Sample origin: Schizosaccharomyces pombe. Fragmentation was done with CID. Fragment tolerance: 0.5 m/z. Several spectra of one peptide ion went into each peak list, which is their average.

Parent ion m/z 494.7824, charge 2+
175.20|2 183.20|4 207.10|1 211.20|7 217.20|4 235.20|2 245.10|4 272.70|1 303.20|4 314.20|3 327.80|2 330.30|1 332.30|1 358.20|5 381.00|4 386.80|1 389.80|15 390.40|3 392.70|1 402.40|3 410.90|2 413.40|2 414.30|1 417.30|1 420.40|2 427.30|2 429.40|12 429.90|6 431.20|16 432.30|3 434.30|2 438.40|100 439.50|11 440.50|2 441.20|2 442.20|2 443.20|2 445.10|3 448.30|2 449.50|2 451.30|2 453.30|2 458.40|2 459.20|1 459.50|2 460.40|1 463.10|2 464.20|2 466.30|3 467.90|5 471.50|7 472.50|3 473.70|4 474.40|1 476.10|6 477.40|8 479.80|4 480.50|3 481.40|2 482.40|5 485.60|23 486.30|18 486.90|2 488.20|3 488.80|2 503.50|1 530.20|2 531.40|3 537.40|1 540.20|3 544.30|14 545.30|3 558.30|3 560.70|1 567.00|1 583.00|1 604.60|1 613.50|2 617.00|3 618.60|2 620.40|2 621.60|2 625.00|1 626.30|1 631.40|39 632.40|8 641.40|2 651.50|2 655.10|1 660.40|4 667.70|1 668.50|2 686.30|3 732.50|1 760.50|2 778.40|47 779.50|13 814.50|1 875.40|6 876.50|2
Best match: LPFSIQQR (confidence 0.99)
Monoisotopic mass: 987.5502 Da
Matched intensity: 61%
Taxon: Schizosaccharomyces pombe
Order not fixed by the main ion series: Q7-R8
Fragment matches: 183.20 a(2); 211.20 b(2); 303.20 y(2); 358.20 b(3); 389.80 y(6)(2+); 427.30 b(4)-H2O; 429.40 y(7)-H2O(2+); 431.20 y(3); 432.30 y(3)+i; 438.40 y(7)(2+); 485.60 precursor-H2O(2+); 544.30 y(4); 545.30 y(4)+i; 558.30 b(5); 631.40 y(5); 632.40 y(5)+i; 686.30 b(6); 778.40 y(6); 779.50 y(6)+i; 875.40 y(7); 876.50 y(7)+i